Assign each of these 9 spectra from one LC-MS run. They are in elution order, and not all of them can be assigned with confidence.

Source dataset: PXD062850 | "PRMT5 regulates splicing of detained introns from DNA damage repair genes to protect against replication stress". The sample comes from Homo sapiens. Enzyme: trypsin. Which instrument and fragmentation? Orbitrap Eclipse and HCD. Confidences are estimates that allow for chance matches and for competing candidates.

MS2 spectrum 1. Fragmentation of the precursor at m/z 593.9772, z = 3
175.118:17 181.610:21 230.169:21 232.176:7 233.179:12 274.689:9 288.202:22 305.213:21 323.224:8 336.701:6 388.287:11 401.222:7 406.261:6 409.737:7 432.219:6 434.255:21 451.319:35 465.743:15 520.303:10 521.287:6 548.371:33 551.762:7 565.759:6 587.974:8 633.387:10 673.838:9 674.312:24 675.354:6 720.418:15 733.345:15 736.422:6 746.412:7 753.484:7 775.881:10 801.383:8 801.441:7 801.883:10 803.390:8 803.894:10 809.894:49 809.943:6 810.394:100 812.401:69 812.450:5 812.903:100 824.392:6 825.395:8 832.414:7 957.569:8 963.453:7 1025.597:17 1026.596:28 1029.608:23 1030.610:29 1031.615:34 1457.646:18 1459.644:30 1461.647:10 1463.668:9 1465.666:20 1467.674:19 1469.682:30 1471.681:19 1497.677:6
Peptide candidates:
1. (tmtpro)-ESLSEEEAQK(tmtpro) with a sodium ion in place of a proton (+21.982 Da) (unlocalised)	40%
Identified fragments:
451.319 → y1
801.441 → y4
401.222 → y4 2+
465.743 → y5 2+
673.838 → y9 2+
434.255 → b1
521.287 → b2
633.387 → y3-NH3
406.261 → a1
587.974 → p-H2O 3+
305.213 → tag ion

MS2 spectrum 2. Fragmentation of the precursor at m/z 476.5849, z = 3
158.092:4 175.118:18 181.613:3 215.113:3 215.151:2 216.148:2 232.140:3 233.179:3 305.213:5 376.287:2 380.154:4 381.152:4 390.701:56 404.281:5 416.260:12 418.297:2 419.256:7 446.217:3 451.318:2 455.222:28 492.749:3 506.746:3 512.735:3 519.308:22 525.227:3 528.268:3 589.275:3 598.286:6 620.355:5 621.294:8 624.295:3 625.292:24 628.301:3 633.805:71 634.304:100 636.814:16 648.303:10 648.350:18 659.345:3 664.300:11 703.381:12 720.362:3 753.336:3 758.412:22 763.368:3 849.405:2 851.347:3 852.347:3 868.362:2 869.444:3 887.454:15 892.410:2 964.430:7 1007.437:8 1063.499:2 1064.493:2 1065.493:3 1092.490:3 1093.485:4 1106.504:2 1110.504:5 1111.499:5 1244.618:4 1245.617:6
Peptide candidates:
1. (tmtpro)-VDEVGGEALGR plus a sodium ion in place of a proton (+21.982 Da), site not determined	90%
Identified fragments:
175.118 → y1
232.140 → y2
416.260 → y4
390.701 → y8 2+
455.222 → y9 2+
512.735 → y10 2+
404.281 → b1
519.308 → b2
648.350 → b3
158.092 → y1-NH3
215.113 → y2-NH3
664.300 → y7-NH3
763.368 → y8-NH3
892.410 → y9-NH3
446.217 → y9-H2O 2+
1007.437 → y10-NH3
376.287 → a1
620.355 → a3
305.213 → tag ion

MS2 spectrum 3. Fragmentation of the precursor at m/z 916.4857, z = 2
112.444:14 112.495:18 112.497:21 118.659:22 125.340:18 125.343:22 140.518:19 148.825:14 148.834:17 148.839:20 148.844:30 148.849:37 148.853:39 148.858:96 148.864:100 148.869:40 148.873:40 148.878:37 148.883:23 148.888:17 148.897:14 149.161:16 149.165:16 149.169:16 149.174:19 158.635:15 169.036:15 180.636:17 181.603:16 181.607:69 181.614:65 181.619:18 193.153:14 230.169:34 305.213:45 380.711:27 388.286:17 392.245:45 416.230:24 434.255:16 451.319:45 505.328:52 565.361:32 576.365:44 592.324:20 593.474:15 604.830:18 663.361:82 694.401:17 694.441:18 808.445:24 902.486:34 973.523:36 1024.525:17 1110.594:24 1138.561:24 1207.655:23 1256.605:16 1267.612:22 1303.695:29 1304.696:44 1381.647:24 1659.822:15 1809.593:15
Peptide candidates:
1. (tmtpro)-SLATW(diox)ENENK(tmtpro)	85%
Identified fragments:
451.319 → y1
565.361 → y2
694.401 → y3
808.445 → y4
1256.605 → y7
392.245 → b1
505.328 → b2
576.365 → b3
1024.525 → b6
1138.561 → b7
1267.612 → b8
1381.647 → b9
305.213 → tag ion

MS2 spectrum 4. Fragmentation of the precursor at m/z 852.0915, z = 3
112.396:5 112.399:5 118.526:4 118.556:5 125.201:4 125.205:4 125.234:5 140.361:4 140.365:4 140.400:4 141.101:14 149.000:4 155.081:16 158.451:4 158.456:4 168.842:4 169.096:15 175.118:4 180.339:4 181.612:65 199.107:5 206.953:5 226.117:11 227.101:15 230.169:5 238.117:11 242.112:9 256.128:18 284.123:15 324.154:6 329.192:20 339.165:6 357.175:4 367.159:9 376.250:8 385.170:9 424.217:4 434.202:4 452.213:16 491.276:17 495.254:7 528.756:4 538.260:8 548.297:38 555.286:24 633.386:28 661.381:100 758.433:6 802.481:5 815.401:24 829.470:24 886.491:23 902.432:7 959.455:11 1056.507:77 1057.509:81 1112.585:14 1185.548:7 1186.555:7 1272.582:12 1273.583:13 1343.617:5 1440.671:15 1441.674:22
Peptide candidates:
1. (tmtpro)-AN(deam)GLPAGPEPASEPGSPYPEGPR isolated at M+2	90%
Identified fragments:
175.118 → y1
329.192 → y3
555.286 → y5
815.401 → y7
902.432 → y8
959.455 → y9
1056.507 → y10
528.756 → y10 2+
1185.548 → y11
1272.582 → y12
1343.617 → y13
1440.671 → y14
376.250 → b1
491.276 → b2
548.297 → b3
661.381 → b4
758.433 → b5
829.470 → b6
886.491 → b7
1112.585 → b9
538.260 → y5-NH3
633.386 → a4
141.101 → internal PA-CO
155.081 → internal GP
169.096 → internal PA
199.107 → internal PE-CO
226.117 → internal PAG
227.101 → internal PE
238.117 → internal PAS-H2O
242.112 → internal PGS
256.128 → internal PAS
284.123 → internal GPE
324.154 → internal PEP
339.165 → internal PGSP
385.170 → internal EPAS
452.213 → internal PAGPE
1057.509 → y10 13C
1186.555 → y11 13C
1273.583 → y12 13C
1441.674 → y14 13C

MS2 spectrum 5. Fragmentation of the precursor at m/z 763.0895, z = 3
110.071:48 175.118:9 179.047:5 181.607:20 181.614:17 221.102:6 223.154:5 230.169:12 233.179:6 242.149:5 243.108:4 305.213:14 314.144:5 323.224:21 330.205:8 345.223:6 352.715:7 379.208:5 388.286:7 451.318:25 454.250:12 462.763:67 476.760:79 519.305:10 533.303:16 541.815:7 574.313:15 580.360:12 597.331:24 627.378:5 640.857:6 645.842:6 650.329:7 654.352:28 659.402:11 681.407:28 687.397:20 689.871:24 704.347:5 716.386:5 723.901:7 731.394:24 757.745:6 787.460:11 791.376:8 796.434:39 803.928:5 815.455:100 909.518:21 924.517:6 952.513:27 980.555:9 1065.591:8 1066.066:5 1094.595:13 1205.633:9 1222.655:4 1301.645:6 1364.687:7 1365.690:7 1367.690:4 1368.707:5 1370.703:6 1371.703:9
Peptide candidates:
1. (tmtpro)-Q(-nh3)ASIQHIQNAIDTEK(tmtpro)	65%
2. (tmtpro)-QASIQ(-nh3)HIQNAIDTEK(tmtpro)	5%
Identified fragments for the leading candidate:
451.318 → y1
580.360 → y2
681.407 → y3
796.434 → y4
909.518 → y5
980.555 → y6
1094.595 → y7
1222.655 → y8
574.313 → b3
687.397 → b4
815.455 → b5
952.513 → b6
476.760 → b6 2+
1065.591 → b7
533.303 → b7 2+
597.331 → b8 2+
654.352 → b9 2+
689.871 → b10 2+
803.928 → b12 2+
1205.633 → y8-NH3
645.842 → b9-NH3 2+
659.402 → a4
787.460 → a5
924.517 → a6
242.149 → internal IQ
243.108 → internal QN
314.144 → internal QNA
379.208 → internal IQH
110.071 → imm. H
305.213 → tag ion

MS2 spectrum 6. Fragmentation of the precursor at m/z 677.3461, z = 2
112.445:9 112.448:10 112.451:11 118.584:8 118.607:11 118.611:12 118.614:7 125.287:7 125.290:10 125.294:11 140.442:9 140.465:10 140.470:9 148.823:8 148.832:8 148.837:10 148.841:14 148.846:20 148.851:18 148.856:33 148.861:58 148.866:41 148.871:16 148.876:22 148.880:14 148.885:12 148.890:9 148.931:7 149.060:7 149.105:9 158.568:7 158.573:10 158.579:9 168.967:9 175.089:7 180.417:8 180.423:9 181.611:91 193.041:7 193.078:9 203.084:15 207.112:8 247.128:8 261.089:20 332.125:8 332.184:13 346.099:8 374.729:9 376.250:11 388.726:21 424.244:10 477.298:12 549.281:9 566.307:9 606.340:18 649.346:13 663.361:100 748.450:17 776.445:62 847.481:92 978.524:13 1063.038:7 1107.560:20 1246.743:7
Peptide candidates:
1. (tmtpro)-ATEGIAMEID	99%
Identified fragments:
247.128 → y2
376.250 → b1
477.298 → b2
606.340 → b3
663.361 → b4
776.445 → b5
847.481 → b6
978.524 → b7
1107.560 → b8
748.450 → a5
332.125 → internal AME

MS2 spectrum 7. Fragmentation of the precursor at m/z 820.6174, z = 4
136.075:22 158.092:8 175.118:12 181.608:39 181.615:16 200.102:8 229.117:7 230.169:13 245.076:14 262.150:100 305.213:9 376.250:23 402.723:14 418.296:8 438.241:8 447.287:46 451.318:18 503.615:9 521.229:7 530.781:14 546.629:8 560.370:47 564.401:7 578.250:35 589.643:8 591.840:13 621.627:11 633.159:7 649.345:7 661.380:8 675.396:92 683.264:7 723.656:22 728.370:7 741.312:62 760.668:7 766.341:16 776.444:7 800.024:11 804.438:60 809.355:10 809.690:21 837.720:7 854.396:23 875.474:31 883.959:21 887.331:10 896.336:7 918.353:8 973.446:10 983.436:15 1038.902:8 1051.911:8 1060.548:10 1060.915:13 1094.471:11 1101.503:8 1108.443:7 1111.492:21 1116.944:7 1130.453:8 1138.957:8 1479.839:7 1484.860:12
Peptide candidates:
1. (tmtpro)-AALDEAQGVGLDSTGYYDQEIYGGSDSR, carrying a calcium ion in place of two protons (+37.947 Da) at an undetermined site	90%
Identified fragments:
175.118 → y1
262.150 → y2
521.229 → y5
578.250 → y6
741.312 → y7
854.396 → y8
983.436 → y9
1111.492 → y10
1060.915 → y19 2+
1138.957 → y21 2+
376.250 → b1
447.287 → b2
560.370 → b3
675.396 → b4
804.438 → b5
875.474 → b6
1060.548 → b8
158.092 → y1-NH3
1094.471 → y10-NH3
1051.911 → y19-H2O 2+
1130.453 → y21-NH3 2+
776.444 → a5
200.102 → internal AQ
229.117 → internal LD
245.076 → internal DE
136.075 → imm. Y
305.213 → tag ion

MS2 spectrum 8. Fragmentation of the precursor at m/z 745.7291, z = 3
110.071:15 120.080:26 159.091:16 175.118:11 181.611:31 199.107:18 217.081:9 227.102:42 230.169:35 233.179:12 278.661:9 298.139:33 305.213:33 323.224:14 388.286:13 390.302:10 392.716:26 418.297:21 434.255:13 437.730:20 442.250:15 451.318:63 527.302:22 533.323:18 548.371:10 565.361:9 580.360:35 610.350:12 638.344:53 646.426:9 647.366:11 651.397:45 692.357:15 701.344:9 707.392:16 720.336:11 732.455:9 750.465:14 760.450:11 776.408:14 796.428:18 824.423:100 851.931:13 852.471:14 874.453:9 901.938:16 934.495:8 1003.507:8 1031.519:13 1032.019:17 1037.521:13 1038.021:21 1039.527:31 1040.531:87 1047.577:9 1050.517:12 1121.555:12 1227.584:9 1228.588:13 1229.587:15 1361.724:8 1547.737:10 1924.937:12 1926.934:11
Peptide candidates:
1. (tmtpro)-EGFWPEAFSEVAEK(tmtpro) isolated at M+1	90%
Identified fragments:
451.318 → y1
580.360 → y2
651.397 → y3
750.465 → y4
434.255 → b1
638.344 → b3
824.423 → b4
1050.517 → b6
1121.555 → b7
732.455 → y4-H2O
610.350 → a3
796.428 → a4
298.139 → internal PEA
120.080 → imm. F
159.091 → imm. W
305.213 → tag ion

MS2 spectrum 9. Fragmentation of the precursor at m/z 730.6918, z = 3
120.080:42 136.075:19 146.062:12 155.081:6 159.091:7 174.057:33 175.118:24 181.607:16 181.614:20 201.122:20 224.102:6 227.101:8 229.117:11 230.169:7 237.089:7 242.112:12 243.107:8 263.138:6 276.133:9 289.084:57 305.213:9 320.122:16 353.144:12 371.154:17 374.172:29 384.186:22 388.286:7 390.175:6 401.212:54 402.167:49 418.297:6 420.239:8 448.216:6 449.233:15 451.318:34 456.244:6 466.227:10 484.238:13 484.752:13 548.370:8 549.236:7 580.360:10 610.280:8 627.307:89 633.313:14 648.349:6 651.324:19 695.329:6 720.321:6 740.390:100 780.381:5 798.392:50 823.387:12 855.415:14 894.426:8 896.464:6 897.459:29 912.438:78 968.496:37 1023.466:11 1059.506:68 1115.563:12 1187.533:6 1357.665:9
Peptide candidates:
1. (tmtpro)-DSGSFVAFQNIPGSELMS	99%
Identified fragments:
237.089 → y2
720.321 → y7
420.239 → b1
651.324 → b4
798.392 → b5
897.459 → b6
968.496 → b7
1115.563 → b8
1357.665 → b10
633.313 → b4-H2O
780.381 → b5-H2O
120.080 → imm. F
305.213 → tag ion